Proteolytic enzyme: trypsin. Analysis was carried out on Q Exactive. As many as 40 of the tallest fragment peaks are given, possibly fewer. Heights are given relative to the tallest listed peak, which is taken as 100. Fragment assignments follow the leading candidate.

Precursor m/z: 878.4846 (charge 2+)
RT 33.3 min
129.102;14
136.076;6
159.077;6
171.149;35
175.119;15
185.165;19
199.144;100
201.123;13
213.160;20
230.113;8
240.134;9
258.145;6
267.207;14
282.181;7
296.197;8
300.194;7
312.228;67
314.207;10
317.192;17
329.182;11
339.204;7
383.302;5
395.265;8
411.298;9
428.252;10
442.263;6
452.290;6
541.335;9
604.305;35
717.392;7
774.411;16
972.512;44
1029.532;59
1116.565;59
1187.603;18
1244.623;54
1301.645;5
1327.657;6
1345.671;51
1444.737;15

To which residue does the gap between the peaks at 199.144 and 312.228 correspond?
Gap of 113.084 observed, consistent with residue mass 113.084 for leucine or isoleucine (L/I).

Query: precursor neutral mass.
In daltons, 1754.955, from (m/z − 1.00728) × 2.

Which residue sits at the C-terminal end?
R (arginine).

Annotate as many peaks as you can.
- 175.119: y1 +R
- 317.192: y3 +AA
- 604.305: y6 +GTE
- 717.392: y7 +I
- 774.411: y8 +G
- 972.512: y10 +PT
- 1029.532: y11 +G
- 1116.565: y12 +S
- 1187.603: y13 +A
- 1244.623: y14 +G
- 1345.671: y15 +T
- 1444.737: y16 +V
- 199.144: b2 +VV
- 312.228: b3 +I
- 411.298: b4 +V
- 1327.657: y15-18
- 171.149: a2
- 383.302: a4
- 159.077: internal TG
- 185.165: internal VI-28
- 201.123: internal VT
- 213.160: internal VI
- 230.113: internal TGA
- 240.134: internal VTG-18
- 258.145: internal VTG
- 296.197: internal IVT-18
- 314.207: internal IVT
- 329.182: internal VTGA

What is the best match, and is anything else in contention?
VVIVTGASGPTGIGTEAAR
Match probability: 0.99

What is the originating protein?
NADP-dependent mannitol dehydrogenase (P0C0Y4, Alternaria alternata), residues 21 to 39; number of other genes with the same peptide: 1.

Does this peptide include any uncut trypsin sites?
There are none.